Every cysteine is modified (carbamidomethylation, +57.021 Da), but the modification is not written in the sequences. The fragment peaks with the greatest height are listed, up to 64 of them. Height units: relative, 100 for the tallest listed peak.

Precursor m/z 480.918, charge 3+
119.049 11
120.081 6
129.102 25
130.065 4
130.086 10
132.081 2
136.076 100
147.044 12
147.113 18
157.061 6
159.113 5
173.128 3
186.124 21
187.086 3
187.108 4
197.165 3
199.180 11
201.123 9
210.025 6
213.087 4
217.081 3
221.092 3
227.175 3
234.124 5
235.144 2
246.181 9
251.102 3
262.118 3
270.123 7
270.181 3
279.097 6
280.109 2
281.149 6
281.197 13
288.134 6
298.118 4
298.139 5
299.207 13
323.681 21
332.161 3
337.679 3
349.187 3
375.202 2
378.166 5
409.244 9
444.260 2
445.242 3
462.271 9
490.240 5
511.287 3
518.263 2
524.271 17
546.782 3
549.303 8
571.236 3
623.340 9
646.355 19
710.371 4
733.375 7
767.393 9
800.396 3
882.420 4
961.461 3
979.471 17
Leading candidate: YGKLPDGSVDYVK
How sure: near certain, 99%
Not ruled out: none found
Theoretical neutral mass: 1439.7296 Da; Share of listed intensity explained: 62%; Bonds covered: 11 of 12; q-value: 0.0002; Species: Porites lobata; Order not fixed by the main ion series: Y1-G2
Fragment matches: 129.102: y1-H2O | 130.086: y1-NH3 | 136.076: Y immonium | 147.113: y1 | 159.113: int(SV-CO) | 186.124: int(GK) | 187.108: int(SV) | 213.087: int(PD) | 221.092: b2 | 246.181: y2 | 251.102: int(DY-CO) | 279.097: int(DY) | 299.207: int(GKL) | 332.161: b3-NH3 | 337.679: b6^2 | 349.187: b3 | 378.166: int(VDY) | 409.244: y3 | 444.260: b4-H2O | 445.242: b4-NH3 | 462.271: b4 | 490.240: y9^2 | 524.271: y4 | 546.782: y10^2 | 571.236: int(PDGSVD) | 623.340: y5 | 710.371: y6 | 767.393: y7 | 800.396: b8-H2O | 882.420: y8 | 961.461: y9-H2O | 979.471: y9

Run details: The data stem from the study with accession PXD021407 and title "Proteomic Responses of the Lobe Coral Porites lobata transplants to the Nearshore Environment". Sample origin: Porites lobata. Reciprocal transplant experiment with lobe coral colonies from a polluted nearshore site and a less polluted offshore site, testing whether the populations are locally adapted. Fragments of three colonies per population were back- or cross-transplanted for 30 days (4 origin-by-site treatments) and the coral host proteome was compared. Experimental condition: material: coral fragment; extract: host S9 post-mitochondrial protein fraction, tryptic digest. Digestion was done with trypsin. For these measurements the instrument was Q Exactive and fragmentation was done by HCD.